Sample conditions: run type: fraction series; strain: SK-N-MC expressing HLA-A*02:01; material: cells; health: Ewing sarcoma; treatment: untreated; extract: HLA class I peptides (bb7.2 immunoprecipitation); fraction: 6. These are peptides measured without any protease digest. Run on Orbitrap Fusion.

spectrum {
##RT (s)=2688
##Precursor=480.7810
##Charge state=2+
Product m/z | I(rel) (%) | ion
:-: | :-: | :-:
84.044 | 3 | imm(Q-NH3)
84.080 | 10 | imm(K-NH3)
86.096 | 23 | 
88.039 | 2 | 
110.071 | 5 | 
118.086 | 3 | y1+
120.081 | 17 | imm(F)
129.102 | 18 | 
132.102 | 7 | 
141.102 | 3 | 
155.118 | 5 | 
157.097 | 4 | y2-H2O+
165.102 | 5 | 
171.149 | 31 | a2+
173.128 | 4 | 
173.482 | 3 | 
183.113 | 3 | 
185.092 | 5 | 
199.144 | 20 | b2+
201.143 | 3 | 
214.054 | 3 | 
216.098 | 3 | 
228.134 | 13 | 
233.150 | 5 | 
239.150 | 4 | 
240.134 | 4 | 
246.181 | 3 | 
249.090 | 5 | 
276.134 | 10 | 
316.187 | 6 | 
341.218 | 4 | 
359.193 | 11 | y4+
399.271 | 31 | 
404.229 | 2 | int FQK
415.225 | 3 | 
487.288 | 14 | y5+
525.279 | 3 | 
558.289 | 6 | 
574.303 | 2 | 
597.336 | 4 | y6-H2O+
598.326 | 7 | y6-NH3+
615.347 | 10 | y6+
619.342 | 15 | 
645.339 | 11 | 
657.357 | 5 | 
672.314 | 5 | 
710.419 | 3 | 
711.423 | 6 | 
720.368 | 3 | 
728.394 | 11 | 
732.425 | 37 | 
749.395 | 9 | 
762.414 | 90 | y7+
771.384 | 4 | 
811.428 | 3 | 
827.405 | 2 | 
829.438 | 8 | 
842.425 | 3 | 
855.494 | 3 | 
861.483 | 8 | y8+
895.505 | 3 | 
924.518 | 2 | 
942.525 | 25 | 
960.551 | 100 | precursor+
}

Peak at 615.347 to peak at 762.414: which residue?
Taking the difference yields 147.067, in agreement with phenylalanine (F), residue mass 147.068.

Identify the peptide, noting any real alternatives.
VVFQKPSGV (high)

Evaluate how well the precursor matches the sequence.
The theoretical m/z is 480.7793, which gives an error of +3.6 ppm.

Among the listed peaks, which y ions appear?
y1, y4, y5, y6, y7 and y8.

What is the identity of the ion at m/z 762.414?
m/z 762.414 corresponds to y7+, i.e. the last 7 residues (FQKPSGV), charge 1+.

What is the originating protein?
Ribosomal RNA-processing protein 7 homolog A (RRP7A, Q9Y3A4), residues 121 to 129.